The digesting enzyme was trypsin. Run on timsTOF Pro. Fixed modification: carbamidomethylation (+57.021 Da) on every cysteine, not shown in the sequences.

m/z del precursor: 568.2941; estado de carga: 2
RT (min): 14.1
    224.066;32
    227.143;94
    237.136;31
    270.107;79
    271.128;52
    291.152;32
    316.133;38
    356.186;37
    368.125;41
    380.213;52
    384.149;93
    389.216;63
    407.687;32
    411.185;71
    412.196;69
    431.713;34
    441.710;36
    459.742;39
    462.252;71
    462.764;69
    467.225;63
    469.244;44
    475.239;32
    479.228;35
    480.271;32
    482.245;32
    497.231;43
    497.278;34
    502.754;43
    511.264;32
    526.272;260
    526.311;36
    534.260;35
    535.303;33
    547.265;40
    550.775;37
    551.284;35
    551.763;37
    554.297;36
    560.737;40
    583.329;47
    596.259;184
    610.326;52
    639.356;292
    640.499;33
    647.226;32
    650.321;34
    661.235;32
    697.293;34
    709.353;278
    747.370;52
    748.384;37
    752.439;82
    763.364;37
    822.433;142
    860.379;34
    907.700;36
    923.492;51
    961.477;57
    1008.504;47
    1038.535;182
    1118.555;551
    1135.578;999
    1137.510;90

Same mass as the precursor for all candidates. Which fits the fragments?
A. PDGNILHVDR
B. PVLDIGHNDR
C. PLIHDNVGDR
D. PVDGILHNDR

Answer: A

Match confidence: 0.99
Peak identities:
270.107  b3
384.149  b4
389.216  y3
462.252  y8²⁺
479.228  b5-H2O
497.231  b5
511.264  y9-NH3²⁺
526.272  y4
610.326  b6
639.356  y5
747.370  b7
752.439  y6
923.492  y8
961.477  b9
1038.535  y9
1135.578  precursor